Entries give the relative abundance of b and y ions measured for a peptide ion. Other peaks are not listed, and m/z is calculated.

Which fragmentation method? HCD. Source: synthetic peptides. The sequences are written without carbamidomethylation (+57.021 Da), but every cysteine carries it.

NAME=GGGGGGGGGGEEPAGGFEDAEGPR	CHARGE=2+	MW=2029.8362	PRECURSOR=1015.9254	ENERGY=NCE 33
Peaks
mz 172.072 abund 3 (b3)
mz 175.119 abund 4 (y1)
mz 229.093 abund 5 (b4)
mz 272.172 abund 5 (y2)
mz 286.115 abund 7 (b5)
mz 329.193 abund 33 (y3)
mz 343.136 abund 6 (b6)
mz 400.158 abund 4 (b7)
mz 457.179 abund 4 (b8)
mz 458.236 abund 7 (y4)
mz 514.200 abund 2 (b9)
mz 529.273 abund 34 (y5)
mz 571.222 abund 2 (b10)
mz 601.775 abund 5 (y12^2)
mz 644.300 abund 12 (y6)
mz 666.297 abund 1 (y13^2)
mz 700.265 abund 5 (b11)
mz 773.342 abund 8 (y7)
mz 829.307 abund 7 (b12)
mz 920.411 abund 8 (y8)
mz 977.432 abund 12 (y9)
mz 997.397 abund 3 (b14)
mz 1034.454 abund 30 (y10)
mz 1105.491 abund 9 (y11)
mz 1202.544 abund 100 (y12)
mz 1331.586 abund 15 (y13)
mz 1460.629 abund 4 (y14)
mz 1517.650 abund 7 (y15)
mz 1574.672 abund 7 (y16)
mz 1631.693 abund 4 (y17)
mz 1688.715 abund 2 (y18)

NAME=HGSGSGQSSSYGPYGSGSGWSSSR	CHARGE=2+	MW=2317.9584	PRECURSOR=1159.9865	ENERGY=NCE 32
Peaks
mz 175.119 abund 14 (y1)
mz 195.088 abund 96 (b2)
mz 262.151 abund 13 (y2)
mz 282.120 abund 22 (b3)
mz 339.141 abund 11 (b4)
mz 349.183 abund 16 (y3)
mz 426.173 abund 16 (b5)
mz 436.215 abund 33 (y4)
mz 483.195 abund 14 (b6)
mz 611.253 abund 35 (b7)
mz 622.294 abund 10 (y5)
mz 679.316 abund 23 (y6)
mz 698.285 abund 20 (b8)
mz 766.348 abund 12 (y7)
mz 785.317 abund 15 (b9)
mz 823.369 abund 29 (y8)
mz 872.349 abund 13 (b10)
mz 910.401 abund 22 (y9)
mz 967.423 abund 59 (y10)
mz 1035.413 abund 24 (b11)
mz 1062.946 abund 6 (y22^2)
mz 1091.457 abund 12 (y23^2)
mz 1092.434 abund 35 (b12)
mz 1130.486 abund 9 (y11)
mz 1227.539 abund 55 (y12)
mz 1284.560 abund 100 (y13)
mz 1352.550 abund 11 (b14)
mz 1409.572 abund 6 (b15)
mz 1447.624 abund 30 (y14)
mz 1496.604 abund 8 (b16)
mz 1534.656 abund 29 (y15)
mz 1553.625 abund 4 (b17)
mz 1621.688 abund 20 (y16)
mz 1708.720 abund 28 (y17)
mz 1836.778 abund 5 (y18)
mz 1883.758 abund 4 (b20)
mz 1893.800 abund 10 (y19)

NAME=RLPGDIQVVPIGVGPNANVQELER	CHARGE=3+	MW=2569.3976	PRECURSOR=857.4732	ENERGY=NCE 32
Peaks
mz 175.119 abund 9 (y1)
mz 270.192 abund 4 (b2)
mz 304.162 abund 6 (y2)
mz 326.692 abund 10 (b6^2)
mz 390.722 abund 21 (b7^2)
mz 417.246 abund 8 (y3)
mz 440.256 abund 32 (b8^2)
mz 489.790 abund 13 (b9^2)
mz 538.317 abund 4 (b10^2)
mz 539.294 abund 37 (b5)
mz 546.288 abund 9 (y4)
mz 585.299 abund 23 (y10^2)
mz 613.810 abund 16 (y11^2)
mz 623.369 abund 2 (b12^2)
mz 652.378 abund 14 (b6)
mz 663.344 abund 2 (y12^2)
mz 674.347 abund 24 (y5)
mz 691.855 abund 4 (y13^2)
mz 701.414 abund 1 (b14^2)
mz 748.397 abund 1 (y14^2)
mz 749.941 abund 1 (b15^2)
mz 773.415 abund 15 (y6)
mz 780.436 abund 55 (b7)
mz 796.923 abund 23 (y15^2)
mz 842.481 abund 1 (b17^2)
mz 846.457 abund 3 (y16^2)
mz 879.505 abund 59 (b8)
mz 887.458 abund 25 (y7)
mz 958.495 abund 19 (y8)
mz 978.573 abund 100 (b9)
mz 1072.538 abund 11 (y9)
mz 1169.591 abund 53 (y10)
mz 1188.710 abund 12 (b11)
mz 1226.612 abund 66 (y11)
mz 1245.731 abund 16 (b12)
mz 1325.681 abund 9 (y12)
mz 1344.800 abund 17 (b13)
mz 1382.702 abund 25 (y13)
mz 1401.821 abund 14 (b14)
mz 1495.786 abund 5 (y14)
mz 1592.839 abund 43 (y15)
mz 1691.907 abund 1 (y16)

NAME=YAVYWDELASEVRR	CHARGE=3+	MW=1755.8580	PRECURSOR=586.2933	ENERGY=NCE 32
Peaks
mz 175.119 abund 5 (y1)
mz 235.108 abund 43 (b2)
mz 323.685 abund 1 (y5^2)
mz 334.176 abund 9 (b3)
mz 359.204 abund 1 (y6^2)
mz 415.746 abund 3 (y7^2)
mz 430.288 abund 2 (y3)
mz 480.267 abund 22 (y8^2)
mz 537.781 abund 15 (y9^2)
mz 630.820 abund 53 (y10^2)
mz 646.363 abund 2 (y5)
mz 712.352 abund 100 (y11^2)
mz 717.400 abund 2 (y6)
mz 761.886 abund 91 (y12^2)
mz 797.405 abund 36 (y13^2)
mz 830.484 abund 1 (y7)
mz 959.527 abund 1 (y8)
mz 1074.554 abund 1 (y9)

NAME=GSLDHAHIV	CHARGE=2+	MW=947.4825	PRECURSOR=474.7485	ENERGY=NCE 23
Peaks
mz 118.086 abund 9 (y1)
mz 145.061 abund 4 (b2)
mz 231.170 abund 26 (y2)
mz 288.666 abund 3 (y5^2)
mz 346.180 abund 8 (y6^2)
mz 359.667 abund 42 (b7^2)
mz 368.229 abund 6 (y3)
mz 373.172 abund 4 (b4)
mz 402.722 abund 40 (y7^2)
mz 416.209 abund 100 (b8^2)
mz 439.266 abund 9 (y4)
mz 446.238 abund 9 (y8^2)
mz 510.231 abund 4 (b5)
mz 576.325 abund 10 (y5)
mz 581.268 abund 7 (b6)
mz 691.352 abund 18 (y6)
mz 718.327 abund 85 (b7)
mz 804.436 abund 7 (y7)
mz 831.411 abund 6 (b8)

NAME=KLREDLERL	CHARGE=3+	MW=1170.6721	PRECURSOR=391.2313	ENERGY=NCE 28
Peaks
mz 132.102 abund 1 (y1)
mz 264.169 abund 1 (b4^2)
mz 265.668 abund 1 (y4^2)
mz 288.203 abund 2 (y2)
mz 321.682 abund 2 (b5^2)
mz 417.246 abund 7 (y3)
mz 442.745 abund 1 (b7^2)
mz 465.754 abund 33 (y7^2)
mz 522.296 abund 100 (y8^2)
mz 530.330 abund 10 (y4)
mz 642.357 abund 1 (b5)
mz 645.357 abund 2 (y5)
mz 774.399 abund 2 (y6)

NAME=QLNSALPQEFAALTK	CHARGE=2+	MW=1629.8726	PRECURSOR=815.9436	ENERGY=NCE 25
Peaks
mz 147.113 abund 1 (y1)
mz 242.150 abund 11 (b2)
mz 248.160 abund 4 (y2)
mz 356.193 abund 4 (b3)
mz 361.245 abund 2 (y3)
mz 432.282 abund 3 (y4)
mz 443.225 abund 3 (b4)
mz 502.774 abund 5 (y9^2)
mz 514.262 abund 11 (b5)
mz 559.316 abund 2 (y10^2)
mz 627.346 abund 14 (b6)
mz 638.351 abund 1 (y12^2)
mz 650.387 abund 3 (y6)
mz 695.372 abund 1 (y13^2)
mz 751.914 abund 1 (y14^2)
mz 779.430 abund 2 (y7)
mz 907.488 abund 2 (y8)
mz 981.500 abund 1 (b9)
mz 1004.541 abund 100 (y9)
mz 1117.625 abund 22 (y10)
mz 1128.568 abund 1 (b10)
mz 1188.662 abund 7 (y11)
mz 1199.605 abund 1 (b11)
mz 1270.643 abund 1 (b12)
mz 1275.694 abund 6 (y12)
mz 1383.727 abund 1 (b13)
mz 1389.737 abund 11 (y13)
mz 1502.821 abund 1 (y14)

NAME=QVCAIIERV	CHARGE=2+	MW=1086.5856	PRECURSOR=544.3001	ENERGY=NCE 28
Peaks
mz 118.086 abund 4 (y1)
mz 228.134 abund 23 (b2)
mz 274.187 abund 7 (y2)
mz 388.165 abund 4 (b3)
mz 403.230 abund 20 (y3)
mz 430.737 abund 11 (y7^2)
mz 459.202 abund 2 (b4)
mz 480.271 abund 1 (y8^2)
mz 485.761 abund 21 (b8^2)
mz 516.314 abund 65 (y4)
mz 572.286 abund 1 (b5)
mz 629.398 abund 48 (y5)
mz 700.435 abund 46 (y6)
mz 814.413 abund 1 (b7)
mz 860.466 abund 100 (y7)
mz 959.534 abund 5 (y8)

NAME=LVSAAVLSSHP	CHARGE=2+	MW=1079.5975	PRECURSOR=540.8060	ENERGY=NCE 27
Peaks
mz 116.071 abund 4 (y1)
mz 213.160 abund 56 (b2)
mz 253.130 abund 5 (y2)
mz 300.192 abund 9 (b3)
mz 320.177 abund 1 (y6^2)
mz 340.162 abund 4 (y3)
mz 355.695 abund 1 (y7^2)
mz 371.229 abund 3 (b4)
mz 391.214 abund 1 (y8^2)
mz 427.194 abund 17 (y4)
mz 434.730 abund 2 (y9^2)
mz 442.266 abund 11 (b5)
mz 483.274 abund 1 (b10^2)
mz 484.264 abund 1 (y10^2)
mz 540.278 abund 27 (y5)
mz 541.334 abund 4 (b6)
mz 639.346 abund 20 (y6)
mz 654.419 abund 1 (b7)
mz 710.383 abund 21 (y7)
mz 741.451 abund 1 (b8)
mz 781.420 abund 11 (y8)
mz 868.452 abund 100 (y9)
mz 965.541 abund 1 (b10)
mz 967.521 abund 4 (y10)